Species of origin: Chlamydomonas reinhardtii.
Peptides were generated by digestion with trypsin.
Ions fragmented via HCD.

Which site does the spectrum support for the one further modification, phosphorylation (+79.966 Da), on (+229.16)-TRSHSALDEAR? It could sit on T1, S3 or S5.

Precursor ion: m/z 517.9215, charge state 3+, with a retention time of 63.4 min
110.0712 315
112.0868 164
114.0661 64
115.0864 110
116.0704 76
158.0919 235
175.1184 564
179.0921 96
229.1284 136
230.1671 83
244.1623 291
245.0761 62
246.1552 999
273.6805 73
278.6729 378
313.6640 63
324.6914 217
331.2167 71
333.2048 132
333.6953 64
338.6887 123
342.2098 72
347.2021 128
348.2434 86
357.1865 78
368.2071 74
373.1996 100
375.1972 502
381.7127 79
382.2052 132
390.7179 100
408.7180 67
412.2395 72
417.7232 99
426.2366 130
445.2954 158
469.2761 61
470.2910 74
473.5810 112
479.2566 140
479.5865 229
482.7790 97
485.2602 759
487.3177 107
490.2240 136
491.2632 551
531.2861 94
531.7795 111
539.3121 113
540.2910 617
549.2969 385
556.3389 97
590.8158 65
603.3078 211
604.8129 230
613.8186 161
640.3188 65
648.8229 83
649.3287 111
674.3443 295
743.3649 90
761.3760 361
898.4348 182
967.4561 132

The ion evidence from b2++ at 244.1623, b1 at 331.2167 and b2 at 487.3177 matches a modified S3 and not a modification on T1. Evidence: y7 at 761.3760 and y8 at 898.4348. Fits S3. Does not fit S5. The location is S3: (+229.16)-TRS(+79.97)HSALDEAR.

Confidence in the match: 0.99
Peak annotations:
mz,ion
110.07,imm(H)
112.09,imm(R-NH3)
158.09,y1-NH3
175.12,y1
229.13,y2-NH3
230.17,intact tag
244.16,b2++
245.08,int DE
246.16,y2
278.67,b3-H3PO4++
331.22,b1
347.20,b4-H3PO4++
357.19,y3-H2O
375.20,y3
390.72,b5-H3PO4++
426.24,b6-H3PO4++
470.29,b2-NH3
482.78,b7-H3PO4++
485.26,precursor-H3PO4+++
487.32,b2
490.22,y4
540.29,b8-H3PO4++
556.34,b3-H3PO4
603.31,y5
604.81,b9-H3PO4++
674.34,y6
743.36,y7-H2O
761.38,y7
898.43,y8
967.46,y9-H3PO4